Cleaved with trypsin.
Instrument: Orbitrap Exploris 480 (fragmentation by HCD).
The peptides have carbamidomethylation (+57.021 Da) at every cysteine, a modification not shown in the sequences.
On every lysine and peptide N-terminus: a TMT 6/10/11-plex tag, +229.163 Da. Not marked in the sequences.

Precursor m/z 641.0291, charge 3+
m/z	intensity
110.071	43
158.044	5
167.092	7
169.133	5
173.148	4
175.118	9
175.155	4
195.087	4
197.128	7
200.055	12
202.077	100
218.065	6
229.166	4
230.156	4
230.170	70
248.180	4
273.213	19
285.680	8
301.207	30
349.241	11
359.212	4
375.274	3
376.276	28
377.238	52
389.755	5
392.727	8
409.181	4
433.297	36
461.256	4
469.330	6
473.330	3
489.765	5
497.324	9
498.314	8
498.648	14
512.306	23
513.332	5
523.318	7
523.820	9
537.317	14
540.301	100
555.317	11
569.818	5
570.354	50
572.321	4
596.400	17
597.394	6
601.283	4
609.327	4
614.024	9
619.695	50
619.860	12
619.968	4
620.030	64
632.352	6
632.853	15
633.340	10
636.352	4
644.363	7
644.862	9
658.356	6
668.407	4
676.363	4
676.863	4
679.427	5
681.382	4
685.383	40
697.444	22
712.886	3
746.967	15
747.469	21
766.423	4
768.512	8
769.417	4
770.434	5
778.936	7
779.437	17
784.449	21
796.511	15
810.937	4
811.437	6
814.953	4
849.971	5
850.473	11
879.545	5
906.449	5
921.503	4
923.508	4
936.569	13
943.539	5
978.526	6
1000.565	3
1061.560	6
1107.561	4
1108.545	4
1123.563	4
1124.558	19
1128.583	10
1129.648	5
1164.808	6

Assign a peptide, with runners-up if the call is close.
APVVTVM(+15.99)GHVDHGK
Match confidence: near certain, 99%

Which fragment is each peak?
whole tag = 230.170, precursor-CH4SO+++ M+1 = 620.030, y3 = 570.354, precursor-CH4SO+++ = 619.695, immonium H = 110.071, y4 = 685.383, y2 = 433.297, b1 = 301.207, y1 = 376.276, b5 = 697.444, y5 = 784.449, a1 = 273.213, b4 = 596.400, b6 = 796.511, b8-CH4SO = 936.569, b3 = 497.324, y3++ = 285.680, a6 = 768.512, y5++ = 392.727, y13-CH4SO++ = 778.936, y8-CH4SO = 1061.560, y13++ M+1 = 811.437, y7 = 978.526, a3 = 469.330, b7 = 943.539, b5-H2O = 679.427, y7++ = 489.765, b7-CH4SO = 879.545, y6++ = 461.256, b11++ M+1 = 676.863, y6 = 921.503, y8-NH3 = 1108.545, y13++ = 810.937, internal GHVD = 409.181, b11++ = 676.363, y8-H2O = 1107.561, b8 = 1000.565, y11++ = 712.886